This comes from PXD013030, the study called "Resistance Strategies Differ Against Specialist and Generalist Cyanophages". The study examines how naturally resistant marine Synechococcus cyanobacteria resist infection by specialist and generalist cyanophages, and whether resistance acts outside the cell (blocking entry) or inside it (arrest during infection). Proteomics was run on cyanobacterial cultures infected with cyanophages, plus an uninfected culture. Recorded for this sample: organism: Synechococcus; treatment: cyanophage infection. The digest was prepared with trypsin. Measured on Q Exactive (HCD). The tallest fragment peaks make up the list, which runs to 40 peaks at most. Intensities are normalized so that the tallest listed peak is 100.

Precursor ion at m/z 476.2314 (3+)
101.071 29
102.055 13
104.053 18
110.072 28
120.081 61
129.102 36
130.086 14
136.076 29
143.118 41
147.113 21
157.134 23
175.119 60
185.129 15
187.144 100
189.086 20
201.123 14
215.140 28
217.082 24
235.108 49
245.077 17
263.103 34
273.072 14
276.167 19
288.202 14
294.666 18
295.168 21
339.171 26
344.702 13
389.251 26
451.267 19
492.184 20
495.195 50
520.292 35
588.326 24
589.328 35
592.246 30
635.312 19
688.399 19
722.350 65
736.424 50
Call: [+57.0215]-ANHDPISDMLTR
Reliability: 50%
Also possible: ANH[+57.0215]DPISDMLTR (15%); ANHD[+57.0215]PISDMLTR (5%)
Peak annotations for the first candidate: 722.350: y6; 175.119: y1; 495.195: b4; 520.292: y4; 592.246: b5; 101.071: a1; 110.072: Imm-H; 389.251: y3; 276.167: y2; 104.053: Imm-M